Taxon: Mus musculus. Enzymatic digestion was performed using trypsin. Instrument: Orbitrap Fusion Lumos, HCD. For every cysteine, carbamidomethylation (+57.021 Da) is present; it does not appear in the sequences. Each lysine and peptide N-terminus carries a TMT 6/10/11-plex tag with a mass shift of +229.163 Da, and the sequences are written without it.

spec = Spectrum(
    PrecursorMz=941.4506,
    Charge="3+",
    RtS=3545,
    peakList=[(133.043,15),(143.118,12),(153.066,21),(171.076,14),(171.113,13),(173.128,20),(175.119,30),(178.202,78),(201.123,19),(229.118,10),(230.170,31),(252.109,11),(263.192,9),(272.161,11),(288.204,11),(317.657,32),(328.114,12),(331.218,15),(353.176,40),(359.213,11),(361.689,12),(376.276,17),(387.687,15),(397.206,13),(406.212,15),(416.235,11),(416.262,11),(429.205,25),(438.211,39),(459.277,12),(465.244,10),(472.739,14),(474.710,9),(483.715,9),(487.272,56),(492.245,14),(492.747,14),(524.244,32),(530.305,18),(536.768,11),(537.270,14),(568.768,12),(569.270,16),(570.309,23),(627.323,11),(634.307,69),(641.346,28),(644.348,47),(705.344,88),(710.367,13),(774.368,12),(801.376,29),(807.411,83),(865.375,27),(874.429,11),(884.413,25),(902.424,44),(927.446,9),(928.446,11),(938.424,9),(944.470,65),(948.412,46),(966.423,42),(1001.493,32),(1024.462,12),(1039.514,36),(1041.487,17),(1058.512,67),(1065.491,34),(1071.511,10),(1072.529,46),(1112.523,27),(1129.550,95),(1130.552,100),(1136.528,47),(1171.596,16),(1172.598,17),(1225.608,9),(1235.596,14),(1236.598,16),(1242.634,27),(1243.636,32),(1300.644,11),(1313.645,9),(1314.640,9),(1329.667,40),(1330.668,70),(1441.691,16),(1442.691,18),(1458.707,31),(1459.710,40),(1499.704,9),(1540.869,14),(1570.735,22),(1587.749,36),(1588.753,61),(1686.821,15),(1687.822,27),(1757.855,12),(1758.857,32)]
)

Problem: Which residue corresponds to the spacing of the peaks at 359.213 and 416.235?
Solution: The two peaks differ by 57.022; this matches glycine (G), residue mass 57.021.

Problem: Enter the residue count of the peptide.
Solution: Its length is 23 residues.

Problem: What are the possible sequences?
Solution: EGAM(ox)ACTVAVEESIANHYNNQIR
How sure: 0.99
Runners-up: none

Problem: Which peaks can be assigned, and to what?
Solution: {"y9 isotope": 1130.552, "y9": 1129.550, "b5": 705.344, "y6": 807.411, "b4": 634.307, "y8": 1058.512, "y7": 944.470, "y13 isotope": 1588.753, "b3": 487.272, "b9": 1136.528, "y5": 644.348, "b9-CH4SO": 1072.529, "b7-H2O": 948.412, "b7-CH4SO": 902.424, "b7": 966.423, "y12 isotope": 1459.710, "y11": 1329.667, "y13": 1587.749, "b8": 1065.491, "b8-CH4SO": 1001.493, "y10 isotope": 1243.636, "cleaved tag": 230.170, "y12": 1458.707, "y1": 175.119, "b6-CH4SO": 801.376, "b5-CH4SO": 641.346, "y14 isotope": 1687.822, "b6": 865.375, "y9-NH3": 1112.523, "y10": 1242.634, "b4-CH4SO": 570.309, "y13-NH3": 1570.735, "int. TV-CO": 173.128, "int. TV": 201.123, "y12-NH3 isotope": 1442.691, "y4": 530.305, "y8-NH3": 1041.487, "b10-CH4SO isotope": 1172.598, "b10 isotope": 1236.598, "b10-CH4SO": 1171.596, "y12-NH3": 1441.691, "immonium C(cam)": 133.043, "y14": 1686.821, "a1": 331.218, "b10": 1235.596, "y7^2": 472.739, "int. VA": 171.113, "int. VA-CO": 143.118, "y15": 1757.855, "a3": 459.277, "b11-CH4SO": 1300.644, "b1": 359.213, "int. NH": 252.109, "y3": 416.262, "y5-NH3": 627.323, "int. TVA": 272.161, "y2": 288.204, "b2": 416.235, "int. VE": 229.118, "a7": 938.424, "y7-NH3": 927.446, "y10-NH3": 1225.608}

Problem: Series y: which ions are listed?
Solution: y1, y2, y3, y4, y5, y6, y7, y8, y9, y10, y11, y12, y13, y14 and y15.

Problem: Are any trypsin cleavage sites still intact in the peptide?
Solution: None.